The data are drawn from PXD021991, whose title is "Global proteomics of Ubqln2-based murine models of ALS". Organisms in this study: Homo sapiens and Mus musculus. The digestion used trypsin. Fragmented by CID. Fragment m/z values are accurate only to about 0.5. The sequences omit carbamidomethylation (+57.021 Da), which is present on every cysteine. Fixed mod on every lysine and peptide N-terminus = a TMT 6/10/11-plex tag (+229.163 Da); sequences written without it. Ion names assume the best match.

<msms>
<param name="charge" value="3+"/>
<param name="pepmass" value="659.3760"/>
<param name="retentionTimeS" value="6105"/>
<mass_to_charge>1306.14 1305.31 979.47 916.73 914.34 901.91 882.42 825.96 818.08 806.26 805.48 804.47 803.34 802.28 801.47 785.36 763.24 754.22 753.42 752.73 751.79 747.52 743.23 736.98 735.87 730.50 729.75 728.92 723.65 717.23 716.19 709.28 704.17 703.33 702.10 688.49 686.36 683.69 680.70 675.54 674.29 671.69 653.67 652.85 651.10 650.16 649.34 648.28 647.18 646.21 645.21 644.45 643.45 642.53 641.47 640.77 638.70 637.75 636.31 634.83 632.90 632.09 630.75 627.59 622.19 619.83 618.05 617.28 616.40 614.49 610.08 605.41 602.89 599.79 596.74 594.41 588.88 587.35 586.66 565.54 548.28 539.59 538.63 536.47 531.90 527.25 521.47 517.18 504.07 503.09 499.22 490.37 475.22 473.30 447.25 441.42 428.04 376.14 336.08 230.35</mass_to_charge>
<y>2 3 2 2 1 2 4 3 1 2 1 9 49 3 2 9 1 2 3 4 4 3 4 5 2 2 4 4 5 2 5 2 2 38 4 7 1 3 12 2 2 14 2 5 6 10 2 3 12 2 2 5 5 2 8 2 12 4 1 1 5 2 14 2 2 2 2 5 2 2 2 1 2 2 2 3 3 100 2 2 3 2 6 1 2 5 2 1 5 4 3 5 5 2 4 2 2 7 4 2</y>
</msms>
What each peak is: 376.14: y1+, 475.22: y2+, 336.08: y4++, 785.36: y5+, 882.42: y6+, 979.47: y7+, 587.35: y9++, 630.75: y10++, 716.19: b4+, 803.34: b5+, 499.22: b7++, 717.23: b4+ isotope, 804.47: b5+ isotope
Top hit: EDEISPPPPNPVVK
Conf.: 99%
Chemical formula: C84[13C]8H148N18[15N]2O27; Monoisotopic mass: 1975.1032 Da; Precursor mass error: +1.5 ppm; Share of listed intensity explained: 39%; Bonds covered: 8 of 13; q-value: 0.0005; Observed mass: 1975.106 Da